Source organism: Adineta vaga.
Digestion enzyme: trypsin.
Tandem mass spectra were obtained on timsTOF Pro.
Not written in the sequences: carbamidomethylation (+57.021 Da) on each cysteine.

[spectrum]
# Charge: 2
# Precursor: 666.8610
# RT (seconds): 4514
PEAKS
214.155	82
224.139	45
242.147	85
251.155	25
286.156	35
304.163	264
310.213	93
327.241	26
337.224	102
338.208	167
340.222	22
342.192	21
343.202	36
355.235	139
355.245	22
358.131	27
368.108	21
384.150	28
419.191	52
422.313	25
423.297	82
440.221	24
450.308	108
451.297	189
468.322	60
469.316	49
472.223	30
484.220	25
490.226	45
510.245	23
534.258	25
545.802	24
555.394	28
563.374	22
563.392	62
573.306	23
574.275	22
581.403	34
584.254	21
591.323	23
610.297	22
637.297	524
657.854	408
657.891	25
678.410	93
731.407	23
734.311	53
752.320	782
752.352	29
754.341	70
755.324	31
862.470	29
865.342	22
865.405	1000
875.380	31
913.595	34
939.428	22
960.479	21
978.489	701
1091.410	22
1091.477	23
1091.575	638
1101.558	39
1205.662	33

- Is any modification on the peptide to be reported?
  Nope.

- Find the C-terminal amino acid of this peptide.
  The residue is arginine (R).

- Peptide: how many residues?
  A total of 11 residues.

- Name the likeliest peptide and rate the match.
  QIIILDFADER
Posterior probability: 99%

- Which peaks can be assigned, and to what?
  m/z 214.16: a2
m/z 224.14: b2-H2O
m/z 242.15: b2
m/z 286.16: y2-H2O
m/z 304.16: y2
m/z 327.24: a3
m/z 337.22: b3-H2O
m/z 338.21: b3-NH3
m/z 355.24: b3
m/z 419.19: y3
m/z 450.31: b4-H2O
m/z 451.30: b4-NH3
m/z 468.32: b4
m/z 472.22: y4-H2O
m/z 490.23: y4
m/z 563.39: b5-H2O
m/z 581.40: b5
m/z 637.30: y5
m/z 657.85: parent-H2O++
m/z 678.41: b6-H2O
m/z 734.31: y6-H2O
m/z 752.32: y6
m/z 865.41: y7
m/z 960.48: y8-H2O
m/z 978.49: y8
m/z 1091.58: y9